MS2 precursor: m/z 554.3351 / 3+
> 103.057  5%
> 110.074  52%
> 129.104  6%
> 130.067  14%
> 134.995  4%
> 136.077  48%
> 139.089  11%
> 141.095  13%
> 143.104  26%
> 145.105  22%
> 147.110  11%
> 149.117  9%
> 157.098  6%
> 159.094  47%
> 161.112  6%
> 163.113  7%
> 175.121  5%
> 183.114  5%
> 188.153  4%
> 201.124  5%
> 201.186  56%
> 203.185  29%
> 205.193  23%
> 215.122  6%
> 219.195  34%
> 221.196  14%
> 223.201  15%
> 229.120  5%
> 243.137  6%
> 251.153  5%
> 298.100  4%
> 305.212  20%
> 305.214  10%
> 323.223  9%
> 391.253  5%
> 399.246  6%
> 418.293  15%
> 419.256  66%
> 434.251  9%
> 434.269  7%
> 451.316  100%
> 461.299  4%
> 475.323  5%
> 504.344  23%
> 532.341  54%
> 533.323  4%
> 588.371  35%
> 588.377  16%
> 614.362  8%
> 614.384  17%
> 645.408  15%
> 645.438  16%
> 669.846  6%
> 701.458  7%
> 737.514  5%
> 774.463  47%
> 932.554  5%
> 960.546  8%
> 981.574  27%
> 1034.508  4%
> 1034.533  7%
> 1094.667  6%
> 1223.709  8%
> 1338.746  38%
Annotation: y(1) at 451.316, y(2) at 588.377, y(3) at 701.458, b(1) at 419.256, b(2) at 532.341, b(4) at 774.463, b(5) at 960.546, a(2) at 504.344, a(5) at 932.554, imm. H at 110.074, imm. W at 159.094, whole tag at 305.212
Match: [+304.2054]-NLIEWLHK[+304.2054], 99%
Calculated mass: 1659.9922 Da
Mass error: -5.2 ppm
Share of listed intensity explained: 40%
Bonds covered: 6 of 7
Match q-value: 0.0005
From protein: Carboxymethylenebutenolidase homolog (CMBL, A0ABI7ZC23)
Organism: Felis catus
Residues the ladder does not order: I3-E4

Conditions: Organism(s): Felis catus. The sample: time: 7 days post-infection. The protease used was trypsin. Analysis was carried out on TripleTOF 5600.